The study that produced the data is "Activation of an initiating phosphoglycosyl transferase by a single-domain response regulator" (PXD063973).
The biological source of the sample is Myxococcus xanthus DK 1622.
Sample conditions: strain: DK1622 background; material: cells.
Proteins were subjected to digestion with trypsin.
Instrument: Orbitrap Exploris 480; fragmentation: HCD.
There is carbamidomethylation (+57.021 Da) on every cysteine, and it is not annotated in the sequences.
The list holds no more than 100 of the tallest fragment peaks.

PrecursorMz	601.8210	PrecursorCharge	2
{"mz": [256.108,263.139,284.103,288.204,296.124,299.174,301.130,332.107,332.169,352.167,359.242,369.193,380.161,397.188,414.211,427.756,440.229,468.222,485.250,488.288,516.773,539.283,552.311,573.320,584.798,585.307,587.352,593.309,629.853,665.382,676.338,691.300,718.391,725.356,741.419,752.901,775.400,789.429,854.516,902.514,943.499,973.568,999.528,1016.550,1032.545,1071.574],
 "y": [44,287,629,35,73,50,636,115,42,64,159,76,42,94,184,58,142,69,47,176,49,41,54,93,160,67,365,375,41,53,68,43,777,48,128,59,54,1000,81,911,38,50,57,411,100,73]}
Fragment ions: 288.204 y2 +IR | 359.242 y3 +A | 488.288 y4 +E | 587.352 y5 +V | 718.391 y6 +M | 789.429 y7 +A | 902.514 y8 +L | 1016.550 y9 +N | 301.130 b2 +WN | 414.211 b3 +L | 485.250 b4 +A | 999.528 y9-NH3 | 284.103 b2-NH3 | 397.188 b3-NH3 | 468.222 b4-NH3 | 593.309 precursor-NH3++ | 299.174 int. NLA
Putative peptide: WNLAMVEAIR (near certain)
Modifications: none
Molecular formula: C54H87N15O14S
Precursor mass error: -0.3 ppm
Intensity explained: 73%
Backbone bonds with an ion: 8 of 9
Order not fixed by the main ion series: I9-R10